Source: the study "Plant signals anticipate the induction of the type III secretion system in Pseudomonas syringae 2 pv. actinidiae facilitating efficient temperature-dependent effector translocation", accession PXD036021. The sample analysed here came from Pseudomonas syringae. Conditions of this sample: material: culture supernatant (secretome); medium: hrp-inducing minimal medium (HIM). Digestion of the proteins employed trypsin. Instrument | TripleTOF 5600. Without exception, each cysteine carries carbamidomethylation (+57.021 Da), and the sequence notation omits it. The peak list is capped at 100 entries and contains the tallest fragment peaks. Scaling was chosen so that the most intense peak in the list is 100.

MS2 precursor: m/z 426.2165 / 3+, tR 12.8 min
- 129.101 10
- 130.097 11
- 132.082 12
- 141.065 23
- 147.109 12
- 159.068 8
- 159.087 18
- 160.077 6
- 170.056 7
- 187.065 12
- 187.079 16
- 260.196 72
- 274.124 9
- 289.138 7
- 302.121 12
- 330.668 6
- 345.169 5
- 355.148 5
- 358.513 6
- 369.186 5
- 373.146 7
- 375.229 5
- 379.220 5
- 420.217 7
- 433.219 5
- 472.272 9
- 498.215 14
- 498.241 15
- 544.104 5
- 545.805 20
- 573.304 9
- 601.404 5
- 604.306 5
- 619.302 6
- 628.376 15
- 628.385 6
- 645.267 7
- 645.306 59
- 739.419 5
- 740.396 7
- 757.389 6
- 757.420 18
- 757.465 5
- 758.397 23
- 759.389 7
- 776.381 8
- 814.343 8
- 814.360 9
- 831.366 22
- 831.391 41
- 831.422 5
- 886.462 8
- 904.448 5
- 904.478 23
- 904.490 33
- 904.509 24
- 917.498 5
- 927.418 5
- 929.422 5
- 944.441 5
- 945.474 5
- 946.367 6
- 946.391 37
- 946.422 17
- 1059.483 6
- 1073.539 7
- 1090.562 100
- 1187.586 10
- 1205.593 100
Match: ADWFERPDLK
Confidence: very strong, 99%
PTMs: none; Formula: C59H85N15O17; Precursor mass error: +2.3 ppm; Intensity explained: 42%; Bond coverage: 8 of 9; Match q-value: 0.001; Observed mass: 1275.628 Da
Assignments: 260.196 -> y2 | 375.229 -> y3 | 472.272 -> y4 | 628.376 -> y5 | 757.420 -> y6 | 379.220 -> y6^2 | 904.490 -> y7 | 1090.562 -> y8 | 1205.593 -> y9 | 373.146 -> b3 | 129.101 -> y1-H2O | 739.419 -> y6-H2O | 740.396 -> y6-NH3 | 886.462 -> y7-H2O | 1073.539 -> y8-NH3 | 1187.586 -> y9-H2O | 420.217 -> precursor-H2O^3 | 369.186 -> internal RPD | 433.219 -> internal FER